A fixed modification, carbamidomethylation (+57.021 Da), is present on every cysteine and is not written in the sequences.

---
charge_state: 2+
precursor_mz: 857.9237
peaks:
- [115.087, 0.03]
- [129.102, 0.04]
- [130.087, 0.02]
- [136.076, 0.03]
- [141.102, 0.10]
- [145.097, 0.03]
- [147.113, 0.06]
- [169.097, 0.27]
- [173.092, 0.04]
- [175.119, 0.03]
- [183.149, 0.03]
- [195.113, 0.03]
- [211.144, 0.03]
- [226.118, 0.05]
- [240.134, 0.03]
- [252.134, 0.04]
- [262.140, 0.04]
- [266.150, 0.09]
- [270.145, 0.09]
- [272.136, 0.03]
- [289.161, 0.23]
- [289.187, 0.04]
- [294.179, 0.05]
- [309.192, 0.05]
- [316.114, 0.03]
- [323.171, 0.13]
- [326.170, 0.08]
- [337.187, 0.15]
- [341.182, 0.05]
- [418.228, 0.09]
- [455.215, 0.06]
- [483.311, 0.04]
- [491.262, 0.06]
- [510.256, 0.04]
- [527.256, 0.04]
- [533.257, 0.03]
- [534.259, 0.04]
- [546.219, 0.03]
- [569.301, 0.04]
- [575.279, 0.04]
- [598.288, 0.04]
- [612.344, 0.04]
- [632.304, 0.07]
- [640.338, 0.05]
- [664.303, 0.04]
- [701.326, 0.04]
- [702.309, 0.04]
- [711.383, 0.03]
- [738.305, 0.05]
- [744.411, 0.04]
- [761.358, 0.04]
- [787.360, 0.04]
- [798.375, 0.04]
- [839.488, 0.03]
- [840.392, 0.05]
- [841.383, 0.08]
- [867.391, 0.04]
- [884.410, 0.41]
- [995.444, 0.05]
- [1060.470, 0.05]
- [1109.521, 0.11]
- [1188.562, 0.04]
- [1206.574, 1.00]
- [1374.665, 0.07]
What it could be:
1. TAPAPAPPQPPDNAQDK (0.99)
Formula: C74H115N21O26; Monoisotopic mass: 1713.8322 Da; Precursor error: +0.4 ppm; Bonds covered: 10 of 16; Order not fixed by the main ion series: T1-A2, P5-A6, P8-Q9, P11-D12, N13-Q15
Peaks accounted for:
- 1206.574: y11
- 884.410: y8
- 169.097: internal AP
- 337.187: internal APAP
- 323.171: b4-18
- 1109.521: y10
- 141.102: internal AP-28
- 266.150: internal PAP
- 270.145: b3
- 1374.665: y13
- 632.304: internal PPQPPD
- 491.262: b6-18
- 147.113: y1
- 341.182: b4
- 226.118: internal PQ
- 995.444: y9-17
- 575.279: y5
- 129.102: y1-18
- 787.360: y7
- 867.391: y8-17
- 262.140: y2
- 252.134: b3-18
- 1188.562: y11-18
- 173.092: b2
- 145.097: a2
- 195.113: internal PP
- 240.134: internal APA
- 130.087: y1-17

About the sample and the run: The study covers Spodoptera frugiperda and Trichoplusia ni. Sample details: strain: Sf21; material: cells; extract: tryptic peptides, high pH reversed-phase prefractionated; method: MaxQuant Andromeda peak list, HCD FTMS. Proteins were digested with trypsin. Processing: isotope clusters collapsed and converted to charge 1; other peaks left as measured.